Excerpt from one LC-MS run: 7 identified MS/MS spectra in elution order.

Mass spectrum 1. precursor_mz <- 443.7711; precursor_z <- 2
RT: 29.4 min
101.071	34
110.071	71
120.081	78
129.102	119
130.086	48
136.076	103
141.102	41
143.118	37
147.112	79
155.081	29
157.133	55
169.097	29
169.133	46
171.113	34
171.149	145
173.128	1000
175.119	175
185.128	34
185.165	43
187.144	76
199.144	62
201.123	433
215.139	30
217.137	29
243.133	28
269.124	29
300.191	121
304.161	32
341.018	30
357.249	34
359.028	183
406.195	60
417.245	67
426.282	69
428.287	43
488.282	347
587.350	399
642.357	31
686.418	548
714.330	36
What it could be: {"SIVVAIER": "99%"}
Modified residues: none
Calculated mass: 885.5284 Da
Precursor error: -0.8 ppm
What each peak is: 175.119 [y1], 304.161 [y2], 417.245 [y3], 488.282 [y4], 587.350 [y5], 686.418 [y6], 201.123 [b2], 300.191 [b3], 173.128 [a2], 143.118 [int VA-CO], 157.133 [int AI-CO], 171.113 [int VA], 171.149 [int VV-CO], 185.128 [int AI], 199.144 [int VV], 215.139 [int IE-CO], 243.133 [int IE]

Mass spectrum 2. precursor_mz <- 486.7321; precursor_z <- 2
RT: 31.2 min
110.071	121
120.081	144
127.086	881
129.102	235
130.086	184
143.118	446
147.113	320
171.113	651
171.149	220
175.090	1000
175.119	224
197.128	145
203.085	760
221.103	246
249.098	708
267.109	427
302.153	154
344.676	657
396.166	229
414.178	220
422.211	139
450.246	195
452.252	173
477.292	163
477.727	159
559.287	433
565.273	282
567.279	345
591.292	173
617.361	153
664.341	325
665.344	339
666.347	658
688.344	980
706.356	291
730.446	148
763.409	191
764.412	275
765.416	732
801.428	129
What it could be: {"EHFPWEK": "99%"}
Modified residues: none
Calculated mass: 971.4501 Da
Precursor error: -0.5 ppm
What each peak is: 147.113 [y1], 559.287 [y4], 706.356 [y5], 422.211 [y6++], 267.109 [b2], 414.178 [b3], 129.102 [y1-H2O], 130.086 [y1-NH3], 688.344 [y5-H2O], 344.676 [y5-H2O++], 249.098 [b2-H2O], 396.166 [b3-H2O], 477.727 [prec-H2O++], 110.071 [H immonium], 120.081 [F immonium]

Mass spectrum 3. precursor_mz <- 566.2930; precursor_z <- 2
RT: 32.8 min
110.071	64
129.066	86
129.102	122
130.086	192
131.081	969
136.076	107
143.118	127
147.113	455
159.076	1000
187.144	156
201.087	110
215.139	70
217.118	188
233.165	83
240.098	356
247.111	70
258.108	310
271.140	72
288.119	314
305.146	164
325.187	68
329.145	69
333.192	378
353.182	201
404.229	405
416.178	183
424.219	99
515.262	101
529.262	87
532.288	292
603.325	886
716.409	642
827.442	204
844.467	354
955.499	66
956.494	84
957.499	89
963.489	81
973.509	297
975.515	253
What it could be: {"SAEQLAQAWK": "99%"}
Modified residues: none
Calculated mass: 1130.5720 Da
Precursor error: -0.5 ppm
What each peak is: 147.113 [y1], 333.192 [y2], 404.229 [y3], 532.288 [y4], 603.325 [y5], 716.409 [y6], 844.467 [y7], 973.509 [y8], 159.076 [b2], 288.119 [b3], 416.178 [b4], 529.262 [b5], 129.102 [y1-H2O], 130.086 [y1-NH3], 515.262 [y4-NH3], 827.442 [y7-NH3], 955.499 [y8-H2O], 131.081 [a2], 201.087 [int AE], 240.098 [int EQ-H2O], 258.108 [int EQ], 271.140 [int AQA], 329.145 [int AEQ]

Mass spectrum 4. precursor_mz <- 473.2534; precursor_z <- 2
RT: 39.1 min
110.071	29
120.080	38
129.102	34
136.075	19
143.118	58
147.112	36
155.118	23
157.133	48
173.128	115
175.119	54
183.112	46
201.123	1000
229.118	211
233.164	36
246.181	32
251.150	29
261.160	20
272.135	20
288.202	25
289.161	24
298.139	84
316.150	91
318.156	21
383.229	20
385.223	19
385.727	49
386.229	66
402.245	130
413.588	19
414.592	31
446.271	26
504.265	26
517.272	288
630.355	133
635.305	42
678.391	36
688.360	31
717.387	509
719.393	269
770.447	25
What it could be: {"DLSIDLNR": "99%"}
Modified residues: none
Calculated mass: 944.4927 Da
Precursor error: -0.5 ppm
What each peak is: 175.119 [y1], 289.161 [y2], 402.245 [y3], 517.272 [y4], 630.355 [y5], 717.387 [y6], 229.118 [b2], 316.150 [b3], 272.135 [y2-NH3], 385.223 [y3-NH3], 298.139 [b3-H2O], 201.123 [a2]

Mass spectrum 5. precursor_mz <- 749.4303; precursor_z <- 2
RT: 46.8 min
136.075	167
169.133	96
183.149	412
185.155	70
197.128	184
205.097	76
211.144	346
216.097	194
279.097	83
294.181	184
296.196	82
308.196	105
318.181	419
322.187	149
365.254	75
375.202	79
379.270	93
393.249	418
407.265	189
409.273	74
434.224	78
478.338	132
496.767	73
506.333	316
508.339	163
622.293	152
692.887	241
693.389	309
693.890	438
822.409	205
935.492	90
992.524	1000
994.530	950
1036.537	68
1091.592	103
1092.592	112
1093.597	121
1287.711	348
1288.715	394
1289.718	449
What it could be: {"LPPVVPAGPNNPLGR": "90%"}
Modified residues: none
Calculated mass: 1496.8463 Da
Precursor error: -0.2 ppm
What each peak is: 992.524 [y10], 496.767 [y10++], 1091.592 [y11], 1287.711 [y13], 692.887 [y14++], 211.144 [b2], 308.196 [b3], 407.265 [b4], 506.333 [b5], 183.149 [a2], 379.270 [a4], 478.338 [a5], 294.181 [int PPV], 296.196 [int PVV], 393.249 [int PPVV], 693.389 [y14++ M+1], 693.890 [y14++ M+2], 1092.592 [y11 M+1], 1093.597 [y11 M+2], 1288.715 [y13 M+1], 1289.718 [y13 M+2]

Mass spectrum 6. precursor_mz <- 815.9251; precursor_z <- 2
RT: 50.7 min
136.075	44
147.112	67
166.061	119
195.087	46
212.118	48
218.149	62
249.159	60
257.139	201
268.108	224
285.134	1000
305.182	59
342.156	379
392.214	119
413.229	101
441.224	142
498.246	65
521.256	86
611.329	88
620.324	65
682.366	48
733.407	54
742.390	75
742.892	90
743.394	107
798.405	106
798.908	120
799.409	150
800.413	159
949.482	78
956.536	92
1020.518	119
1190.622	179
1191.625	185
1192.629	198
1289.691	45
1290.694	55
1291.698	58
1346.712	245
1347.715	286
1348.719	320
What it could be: {"FHGVGLATDIVESSAK": "99%"}
Modified residues: none
Calculated mass: 1629.8362 Da
Precursor error: -0.4 ppm
What each peak is: 147.112 [y1], 218.149 [y2], 305.182 [y3], 392.214 [y4], 521.256 [y5], 620.324 [y6], 733.407 [y7], 949.482 [y9], 1020.518 [y10], 1190.622 [y12], 1289.691 [y13], 1346.712 [y14], 742.390 [y15++], 285.134 [b2], 342.156 [b3], 441.224 [b4], 498.246 [b5], 611.329 [b6], 682.366 [b7], 257.139 [a2], 413.229 [a4], 195.087 [int HG], 742.892 [y15++ M+1], 743.394 [y15++ M+2], 1191.625 [y12 M+1], 1192.629 [y12 M+2], 1290.694 [y13 M+1], 1291.698 [y13 M+2], 1347.715 [y14 M+1], 1348.719 [y14 M+2]

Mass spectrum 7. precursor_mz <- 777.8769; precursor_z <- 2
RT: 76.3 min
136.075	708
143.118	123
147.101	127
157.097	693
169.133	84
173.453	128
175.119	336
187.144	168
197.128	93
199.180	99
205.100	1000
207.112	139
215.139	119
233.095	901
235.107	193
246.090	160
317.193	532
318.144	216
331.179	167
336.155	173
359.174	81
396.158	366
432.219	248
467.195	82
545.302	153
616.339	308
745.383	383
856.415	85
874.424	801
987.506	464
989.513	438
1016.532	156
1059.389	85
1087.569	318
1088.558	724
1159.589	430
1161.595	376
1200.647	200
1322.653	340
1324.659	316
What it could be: {"TMYATLEEAIDAAR": "99%"}
Modified residues: none
Calculated mass: 1553.7396 Da
Precursor error: -0.2 ppm
What each peak is: 175.119 [y1], 317.193 [y3], 432.219 [y4], 545.302 [y5], 616.339 [y6], 745.383 [y7], 874.424 [y8], 987.506 [y9], 1088.558 [y10], 1159.589 [y11], 1322.653 [y12], 233.095 [b2], 396.158 [b3], 467.195 [b4], 856.415 [y8-H2O], 205.100 [a2], 187.144 [int TL-CO], 197.128 [int TL-H2O], 207.112 [int YA-CO], 215.139 [int TL], 235.107 [int YA], 318.144 [int YAT-H2O], 336.155 [int YAT], 136.075 [Y immonium]

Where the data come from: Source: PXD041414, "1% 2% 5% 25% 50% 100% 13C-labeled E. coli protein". Sample origin: Escherichia coli. Sample conditions: material: cells; medium: M9 minimal medium with glucose; extract: TCA-acetone protein extract, FASP tryptic digest; treatment: 13C-glucose labelling; dose: 5% 13C atom abundance. The digest was prepared with trypsin. The measurements used Orbitrap Fusion as the mass spectrometer and HCD for fragmentation.